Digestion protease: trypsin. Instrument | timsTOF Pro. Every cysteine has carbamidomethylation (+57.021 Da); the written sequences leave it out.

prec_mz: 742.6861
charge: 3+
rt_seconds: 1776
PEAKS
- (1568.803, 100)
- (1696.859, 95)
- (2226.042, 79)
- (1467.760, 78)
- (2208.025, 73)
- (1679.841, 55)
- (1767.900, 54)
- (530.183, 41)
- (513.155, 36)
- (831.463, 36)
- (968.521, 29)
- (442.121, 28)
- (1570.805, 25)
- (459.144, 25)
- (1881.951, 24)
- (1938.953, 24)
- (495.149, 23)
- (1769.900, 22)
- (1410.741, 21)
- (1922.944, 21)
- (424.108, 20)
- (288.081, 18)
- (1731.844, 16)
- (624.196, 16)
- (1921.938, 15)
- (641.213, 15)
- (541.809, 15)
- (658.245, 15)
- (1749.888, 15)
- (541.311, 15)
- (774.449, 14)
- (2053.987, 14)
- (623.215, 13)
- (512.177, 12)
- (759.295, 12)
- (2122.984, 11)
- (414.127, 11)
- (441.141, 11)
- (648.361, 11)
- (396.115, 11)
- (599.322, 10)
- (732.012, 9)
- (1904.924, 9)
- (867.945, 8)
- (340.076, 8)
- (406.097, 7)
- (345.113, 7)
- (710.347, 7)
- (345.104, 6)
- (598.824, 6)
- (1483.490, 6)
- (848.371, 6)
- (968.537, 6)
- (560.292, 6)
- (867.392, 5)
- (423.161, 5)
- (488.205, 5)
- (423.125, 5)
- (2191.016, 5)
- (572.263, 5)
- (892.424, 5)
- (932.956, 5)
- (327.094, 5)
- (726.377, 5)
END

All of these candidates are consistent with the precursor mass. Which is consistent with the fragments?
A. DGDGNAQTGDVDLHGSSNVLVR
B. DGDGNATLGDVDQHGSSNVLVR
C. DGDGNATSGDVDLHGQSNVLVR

The peptide is DGDGNAQTGDVDLHGSSNVLVR (A). Count the b and y ions that match: 20 for A, 12 for B and 10 for C.

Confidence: 0.99
Annotation:
* 288.081 = b3
* 327.094 = b4-H2O
* 345.104 = b4
* 441.141 = b5-H2O
* 442.121 = b5-NH3
* 459.144 = b5
* 512.177 = b6-H2O
* 513.155 = b6-NH3
* 530.183 = b6
* 541.311 = y10^2+
* 541.809 = y10^2+ isotope
* 598.824 = y11^2+
* 641.213 = b7-NH3
* 648.361 = y12^2+
* 658.245 = b7
* 759.295 = b8
* 774.449 = y7
* 831.463 = y8
* 932.956 = y18-NH3^2+
* 968.521 = y9
* 1410.741 = y13
* 1467.760 = y14
* 1568.803 = y15
* 1679.841 = y16-NH3
* 1696.859 = y16
* 1749.888 = y17-H2O
* 1767.900 = y17
* 1881.951 = y18
* 1921.938 = y19-NH3
* 1922.944 = y19-NH3 isotope
* 1938.953 = y19
* 2053.987 = y20
* 2226.042 = parent